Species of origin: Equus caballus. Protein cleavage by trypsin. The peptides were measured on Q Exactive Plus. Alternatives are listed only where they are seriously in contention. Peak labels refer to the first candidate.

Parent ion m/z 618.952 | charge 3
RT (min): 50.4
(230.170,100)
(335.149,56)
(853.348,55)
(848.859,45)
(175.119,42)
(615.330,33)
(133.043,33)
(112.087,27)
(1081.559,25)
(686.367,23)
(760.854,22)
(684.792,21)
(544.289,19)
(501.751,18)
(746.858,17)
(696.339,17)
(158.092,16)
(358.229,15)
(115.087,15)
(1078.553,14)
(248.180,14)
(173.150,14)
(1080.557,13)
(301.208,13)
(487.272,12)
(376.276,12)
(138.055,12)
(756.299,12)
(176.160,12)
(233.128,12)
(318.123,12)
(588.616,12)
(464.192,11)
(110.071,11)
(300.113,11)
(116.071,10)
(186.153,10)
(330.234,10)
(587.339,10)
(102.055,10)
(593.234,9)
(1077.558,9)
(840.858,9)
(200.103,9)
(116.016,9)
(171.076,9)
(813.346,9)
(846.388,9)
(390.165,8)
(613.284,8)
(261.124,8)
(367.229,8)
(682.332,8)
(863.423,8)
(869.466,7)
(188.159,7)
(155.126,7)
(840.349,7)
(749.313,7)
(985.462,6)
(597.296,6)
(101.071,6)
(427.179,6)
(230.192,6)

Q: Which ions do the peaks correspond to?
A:
- y1 +R, 175.119
- y2 +C(+57.02), 335.149
- y3 +E, 464.192
- y4 +E, 593.234
- y5 +Y, 756.299
- y6 +P, 853.348
- y6++, 427.179
- y11++, 684.792
- y12++ +E, 749.313
- b1 +(+229.16)-Q, 358.229
- b2 +E, 487.272
- b3 +G, 544.289
- b4 +A, 615.330
- b5 +A, 686.367
- b6 +C(+57.02), 846.388
- b7++ +R, 501.751
- b10++ +PYE, 696.339
- b11++ +E, 760.854
- y1-NH3, 158.092
- y2-NH3, 318.123
- b7-NH3, 985.462
- a1, 330.234
- internal-GAA, 200.103
- internal-PY-CO, 233.128
- internal-PY, 261.124
- internal-PYE, 390.165
- immonium Q, 101.071
- immonium E, 102.055
- immonium R-NH3, 112.087
- immonium C(cam), 133.043
- cleaved tag, 230.170

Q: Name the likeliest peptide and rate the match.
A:
1. (+229.16)-QEGAAC(+57.02)RPYEEC(+57.02)R, probability 99%

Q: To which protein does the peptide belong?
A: Fc gamma binding protein (FCGBP, A0A3Q2I7S8), residues 2125 to 2137.

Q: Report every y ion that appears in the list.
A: y1, y2, y3, y4, y5, y6, y11 and y12.